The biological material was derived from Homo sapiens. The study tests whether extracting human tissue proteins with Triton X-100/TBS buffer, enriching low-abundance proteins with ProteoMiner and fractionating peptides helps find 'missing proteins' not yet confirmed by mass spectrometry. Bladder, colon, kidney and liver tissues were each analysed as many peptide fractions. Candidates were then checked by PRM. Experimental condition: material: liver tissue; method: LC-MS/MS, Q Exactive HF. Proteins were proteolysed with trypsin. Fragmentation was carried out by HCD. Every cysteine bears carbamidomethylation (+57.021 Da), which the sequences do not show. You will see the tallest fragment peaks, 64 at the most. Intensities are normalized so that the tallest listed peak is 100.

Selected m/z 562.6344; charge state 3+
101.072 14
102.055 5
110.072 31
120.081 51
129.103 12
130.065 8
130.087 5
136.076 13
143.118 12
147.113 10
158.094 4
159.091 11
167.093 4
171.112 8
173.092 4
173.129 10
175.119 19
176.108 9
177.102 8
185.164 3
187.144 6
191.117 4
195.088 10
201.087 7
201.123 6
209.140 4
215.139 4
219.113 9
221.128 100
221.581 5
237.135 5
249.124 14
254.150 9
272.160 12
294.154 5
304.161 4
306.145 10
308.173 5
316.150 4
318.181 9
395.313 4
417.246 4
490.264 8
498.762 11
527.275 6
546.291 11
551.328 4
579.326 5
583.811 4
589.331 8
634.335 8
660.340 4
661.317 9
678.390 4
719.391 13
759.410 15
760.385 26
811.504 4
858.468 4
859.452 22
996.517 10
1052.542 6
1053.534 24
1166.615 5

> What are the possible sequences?
TFGLTLGHVVDEIQ(+0.98)R
Confidence: 99%
Other candidates: none in contention

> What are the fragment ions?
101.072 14 unknown
102.055 5 imm. E
110.072 31 imm. H
120.081 51 imm. F
129.103 12 unknown
130.065 8 unknown
130.087 5 unknown
136.076 13 unknown
143.118 12 int(GL-CO)
147.113 10 unknown
158.094 4 y1-NH3
159.091 11 unknown
167.093 4 int(GH-CO)
171.112 8 int(GL)
173.092 4 unknown
173.129 10 unknown
175.119 19 y1
176.108 9 unknown
177.102 8 unknown
185.164 3 unknown
187.144 6 int(LT-CO)
191.117 4 unknown
195.088 10 int(GH)
201.087 7 unknown
201.123 6 unknown
209.140 4 int(HV-CO)
215.139 4 int(LT)
219.113 9 unknown
221.128 100 a2
221.581 5 unknown
237.135 5 int(HV)
249.124 14 b2
254.150 9 int(GLT-H2O)
272.160 12 int(GLT)
294.154 5 int(GHV)
304.161 4 y2
306.145 10 b3
308.173 5 int(LGH)
316.150 4 unknown
318.181 9 int(FGL)
395.313 4 unknown
417.246 4 y3
490.264 8 unknown
498.762 11 y8^2+
527.275 6 y9^2+
546.291 11 y4
551.328 4 unknown
579.326 5 unknown
583.811 4 y10^2+
589.331 8 unknown
634.335 8 y11^2+
660.340 4 unknown
661.317 9 y5
678.390 4 unknown
719.391 13 y13^2+
759.410 15 unknown
760.385 26 y6
811.504 4 unknown
858.468 4 unknown
859.452 22 y7
996.517 10 y8
1052.542 6 unknown
1053.534 24 y9
1166.615 5 y10

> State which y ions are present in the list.
y1, y2, y3, y4, y5, y6, y7, y8, y9, y10, y11 and y13.